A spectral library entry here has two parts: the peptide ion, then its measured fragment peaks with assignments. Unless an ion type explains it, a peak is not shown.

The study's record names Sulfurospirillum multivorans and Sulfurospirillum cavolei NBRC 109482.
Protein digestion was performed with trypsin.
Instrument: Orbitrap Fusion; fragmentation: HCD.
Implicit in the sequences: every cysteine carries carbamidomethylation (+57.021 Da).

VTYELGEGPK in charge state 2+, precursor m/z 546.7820
	[129.10, 1000] = y1-H2O
	[130.09, 355] = y1-NH3
	[136.08, 893] = imm(Y)
	[147.11, 783] = y1
	[173.13, 925] = a2
	[183.11, 129] = b2-H2O
	[201.12, 638] = b2
	[244.09, 185] = internal GEG
	[244.17, 203] = y2
	[301.19, 401] = y3
	[487.25, 265] = y5
	[600.34, 319] = y6
	[729.38, 197] = y7
	[892.44, 174] = y8
P(correct): 0.99